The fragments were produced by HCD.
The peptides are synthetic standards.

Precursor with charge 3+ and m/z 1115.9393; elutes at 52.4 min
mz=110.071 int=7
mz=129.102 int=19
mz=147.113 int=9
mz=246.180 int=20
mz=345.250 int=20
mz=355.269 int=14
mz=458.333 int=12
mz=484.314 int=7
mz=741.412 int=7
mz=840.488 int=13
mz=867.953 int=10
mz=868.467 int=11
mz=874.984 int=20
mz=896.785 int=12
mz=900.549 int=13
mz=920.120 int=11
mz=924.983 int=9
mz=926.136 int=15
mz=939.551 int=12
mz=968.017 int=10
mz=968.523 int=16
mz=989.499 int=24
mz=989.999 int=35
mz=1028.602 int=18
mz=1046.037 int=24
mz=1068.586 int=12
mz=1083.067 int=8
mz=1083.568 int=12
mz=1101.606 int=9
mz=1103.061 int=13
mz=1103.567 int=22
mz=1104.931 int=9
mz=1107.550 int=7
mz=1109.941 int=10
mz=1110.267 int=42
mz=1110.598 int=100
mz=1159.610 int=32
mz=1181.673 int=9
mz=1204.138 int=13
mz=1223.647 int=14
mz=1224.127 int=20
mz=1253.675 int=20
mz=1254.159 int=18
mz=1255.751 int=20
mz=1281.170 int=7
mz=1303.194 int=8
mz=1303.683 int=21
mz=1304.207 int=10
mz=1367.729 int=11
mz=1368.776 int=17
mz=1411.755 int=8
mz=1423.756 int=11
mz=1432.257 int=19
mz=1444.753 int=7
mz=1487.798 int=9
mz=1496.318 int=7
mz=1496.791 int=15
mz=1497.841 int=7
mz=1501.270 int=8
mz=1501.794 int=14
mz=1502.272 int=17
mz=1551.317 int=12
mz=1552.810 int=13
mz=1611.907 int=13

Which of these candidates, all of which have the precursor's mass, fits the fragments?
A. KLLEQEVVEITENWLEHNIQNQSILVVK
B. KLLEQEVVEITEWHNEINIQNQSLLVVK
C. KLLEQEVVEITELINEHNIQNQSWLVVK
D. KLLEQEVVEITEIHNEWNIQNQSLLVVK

Pick B, KLLEQEVVEITEWHNEINIQNQSLLVVK.

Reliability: 99%
Fragment matches: y1 +K at 147.113; y2 +V at 246.180; y3 +V at 345.250; y4 +L at 458.333; y8 at 900.549; y9 +Q at 1028.602; y11 +NI at 1255.751; y13 +EI at 1497.841; y14 +N at 1611.907; y15²⁺ +H at 874.984; y16²⁺ +W at 968.017; y18²⁺ +TE at 1083.067; y20²⁺ +EI at 1204.138; y21²⁺ +V at 1253.675; y22²⁺ +V at 1303.194; y23²⁺ +E at 1367.729; y26²⁺ +LEQ at 1552.810; b3 +KLL at 355.269; b4 +E at 484.314; b6 +QE at 741.412; b7 +V at 840.488; b8 +V at 939.551; b9 +E at 1068.586; b10 +I at 1181.673; b12 +TE at 1411.755; b14²⁺ +WH at 867.953; b15²⁺ +N at 924.983; b16²⁺ +E at 989.499; b17²⁺ +I at 1046.037; b18²⁺ +N at 1103.061; b19²⁺ +I at 1159.610; b20²⁺ +Q at 1223.647; b24²⁺ at 1444.753; b25²⁺ +L at 1501.270; y1-H2O at 129.102; precursor-H2O³⁺ at 1109.941; precursor-NH3³⁺ at 1110.267; Imm-H at 110.071; y16²⁺ isotope at 968.523; b16²⁺ isotope at 989.999; y18²⁺ isotope at 1083.568; b18²⁺ isotope at 1103.567; precursor-NH3³⁺ isotope at 1110.598